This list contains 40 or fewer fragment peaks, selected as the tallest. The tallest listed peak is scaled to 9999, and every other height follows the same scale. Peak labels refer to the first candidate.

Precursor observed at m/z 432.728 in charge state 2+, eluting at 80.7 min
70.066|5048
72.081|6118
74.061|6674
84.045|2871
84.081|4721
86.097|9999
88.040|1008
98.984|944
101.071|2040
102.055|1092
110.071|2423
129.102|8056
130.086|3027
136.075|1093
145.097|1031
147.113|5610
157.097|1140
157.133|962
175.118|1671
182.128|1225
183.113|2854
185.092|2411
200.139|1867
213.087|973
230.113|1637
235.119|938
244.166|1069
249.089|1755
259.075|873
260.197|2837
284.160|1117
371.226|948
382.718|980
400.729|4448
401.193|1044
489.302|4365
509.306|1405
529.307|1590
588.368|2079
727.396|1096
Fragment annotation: 147.113 (y1 +K), 260.197 (y2 +L), 489.302 (y4 +TQ), 588.368 (y5 +V), 129.102 (y1-H2O), 130.086 (y1-NH3), 371.226 (y3-NH3), 213.087 (b2-CH4SO), 259.075 (b2-H2O), 249.089 (a2), 400.729 (parent-CH4SO²⁺), 72.081 (Imm-V), 74.061 (Imm-T), 84.045 (Imm-E-H2O), 84.081 (Imm-K-NH3), 86.097 (Imm-L/I), 101.071 (Imm-Q), 102.055 (Imm-E)
Best match: M(+15.99)EVTQLK
Probability correct: 99%
Molecular formula: C36H65N9O13S | Backbone bonds with an ion: 4 of 6 | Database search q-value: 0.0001 | Protein's organism: Danio rerio | Precursor neutral mass: 863.441 Da | Order not shown by the fragments: M1-E2, T4-Q5

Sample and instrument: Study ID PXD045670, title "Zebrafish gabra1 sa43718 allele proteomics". Sample from Danio rerio. Recorded for this sample: material: whole brain homogenate. Protease used: trypsin. Acquisition was done on Q Exactive.